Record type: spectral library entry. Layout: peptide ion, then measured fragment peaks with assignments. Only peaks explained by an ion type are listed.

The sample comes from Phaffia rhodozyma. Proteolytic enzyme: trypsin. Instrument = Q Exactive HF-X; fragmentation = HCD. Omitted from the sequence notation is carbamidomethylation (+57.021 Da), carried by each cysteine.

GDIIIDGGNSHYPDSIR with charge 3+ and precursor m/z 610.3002
110.07:16 "Imm-H"; 175.12:24 "y(1)"; 258.14:20 "a(3)"; 286.14:94 "b(3)";
375.23:47 "y(3)"; 399.22:25 "b(4)"; 587.31:100 "y(5)"; 601.78:64 "y(11)++";
650.78:14 "y(12)-NH3++"; 659.29:80 "y(12)++"; 715.84:72 "y(13)++"; 750.38:54 "y(6)";
772.38:28 "y(14)++"; 887.44:17 "y(7)"
Match confidence: secure, 99%

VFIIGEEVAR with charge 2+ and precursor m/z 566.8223
120.08:43 "Imm-F"; 175.12:17 "y(1)"; 199.18:49 "internal II-CO"; 219.15:66 "a(2)";
227.18:19 "internal II"; 247.14:100 "b(2)"; 360.23:16 "b(3)"; 474.27:8 "y(4)";
603.31:9 "y(5)"; 660.33:87 "y(6)"; 773.42:77 "y(7)"; 886.50:55 "y(8)"
Match confidence: secure, 99%

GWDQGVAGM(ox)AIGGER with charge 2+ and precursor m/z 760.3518
159.09:26 "Imm-W"; 175.12:43 "y(1)"; 216.11:34 "a(2)"; 244.09:18 "internal GGE";
244.11:75 "b(2)"; 301.11:20 "internal DQG"; 359.13:32 "b(3)"; 418.20:56 "y(4)";
531.29:19 "y(5)"; 602.32:24 "y(6)"; 806.38:58 "y(8)"; 813.42:57 "y(9)-CH4SO";
877.42:100 "y(9)"; 969.51:47 "y(11)-CH4SO"; 976.48:18 "y(10)"; 1033.51:38 "y(11)"
Match confidence: secure, 99%